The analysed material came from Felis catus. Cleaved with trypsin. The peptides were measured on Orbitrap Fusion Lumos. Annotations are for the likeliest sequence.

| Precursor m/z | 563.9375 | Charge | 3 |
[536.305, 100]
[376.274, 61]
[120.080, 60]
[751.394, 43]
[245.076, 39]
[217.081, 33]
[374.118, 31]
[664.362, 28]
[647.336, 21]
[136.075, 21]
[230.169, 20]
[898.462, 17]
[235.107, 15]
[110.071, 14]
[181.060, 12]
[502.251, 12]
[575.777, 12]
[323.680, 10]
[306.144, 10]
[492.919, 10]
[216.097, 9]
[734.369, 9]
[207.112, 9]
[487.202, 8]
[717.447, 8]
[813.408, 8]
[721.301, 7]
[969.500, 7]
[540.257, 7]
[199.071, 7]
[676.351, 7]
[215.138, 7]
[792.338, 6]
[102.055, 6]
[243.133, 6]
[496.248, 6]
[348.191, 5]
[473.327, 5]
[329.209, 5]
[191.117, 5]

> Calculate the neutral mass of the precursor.
1688.791 Da, from (m/z − 1.00728) × 3.

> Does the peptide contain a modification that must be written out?
Yes, the peptide has carbamidomethylation on C11 and a TMT 6/10/11-plex tag on K12.

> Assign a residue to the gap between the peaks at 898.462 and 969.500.
Here the gap is 71.038, a match for alanine (A) with its residue mass of 71.037.

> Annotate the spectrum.
y1 +K[TMT6plex] 376.274 | y2 +C[Carbamidomethyl] 536.305 | y3 +Q 664.362 | y4 +S 751.394 | y5 +F 898.462 | y6 +A 969.500 | b2 +DE 245.076 | b3 +E 374.118 | b4 +L 487.202 | b6 +YA 721.301 | b7 +A 792.338 | y3-NH3 647.336 | y4-NH3 734.369 | a2 217.081 | int. YA-CO 207.112 | int. EL-CO 215.138 | int. SQ 216.097 | int. YA 235.107 | int. EL 243.133 | int. YAA 306.144 | int. LYA 348.191 | imm(E) 102.055 | imm(F) 120.080 | imm(Y) 136.075 | cleaved tag 230.169

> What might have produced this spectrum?
#1 DEELYAAFSQC[Carbamidomethyl]K[TMT6plex] [high, 99%]

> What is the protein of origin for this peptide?
Amidohydrolase-related domain-containing protein (DPYS, A0ABI7YJM2), residues 172 to 183.

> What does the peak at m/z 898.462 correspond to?
At m/z 898.462: y5, corresponding to the last 5 residues (FSQCK), charge 1+.

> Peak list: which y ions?
y1, y2, y3, y4, y5 and y6.

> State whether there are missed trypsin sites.
No missed cleavages.